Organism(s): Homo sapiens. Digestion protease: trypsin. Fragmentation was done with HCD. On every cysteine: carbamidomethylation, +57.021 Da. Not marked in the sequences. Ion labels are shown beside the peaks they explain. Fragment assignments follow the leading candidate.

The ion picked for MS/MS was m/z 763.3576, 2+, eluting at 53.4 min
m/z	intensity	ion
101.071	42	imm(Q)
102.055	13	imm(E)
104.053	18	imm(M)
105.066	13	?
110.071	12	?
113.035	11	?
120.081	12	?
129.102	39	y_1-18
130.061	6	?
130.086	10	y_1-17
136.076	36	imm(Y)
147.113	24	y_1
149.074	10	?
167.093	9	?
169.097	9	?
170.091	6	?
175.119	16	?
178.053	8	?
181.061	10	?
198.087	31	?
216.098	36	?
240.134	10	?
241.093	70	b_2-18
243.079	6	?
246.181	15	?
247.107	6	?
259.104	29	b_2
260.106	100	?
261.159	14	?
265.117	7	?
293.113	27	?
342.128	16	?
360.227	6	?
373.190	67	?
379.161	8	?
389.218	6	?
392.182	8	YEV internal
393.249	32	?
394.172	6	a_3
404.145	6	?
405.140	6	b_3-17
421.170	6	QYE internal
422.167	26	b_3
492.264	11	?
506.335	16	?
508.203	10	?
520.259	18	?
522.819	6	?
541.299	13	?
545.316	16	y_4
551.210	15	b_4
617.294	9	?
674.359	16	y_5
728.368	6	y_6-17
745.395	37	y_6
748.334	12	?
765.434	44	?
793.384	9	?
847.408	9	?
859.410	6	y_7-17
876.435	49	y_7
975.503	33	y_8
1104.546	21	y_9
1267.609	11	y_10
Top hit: [Carbamyl]-SQYEVMAEQNRK (0.99)
Modified residues: carbamylation on the N-terminus; Theoretical neutral mass: 1524.6991 Da; Precursor mass error: +1.0 ppm; Source protein: Keratin, type I cytoskeletal 19 (KRT19, P08727); Neutral mass: 1524.701 Da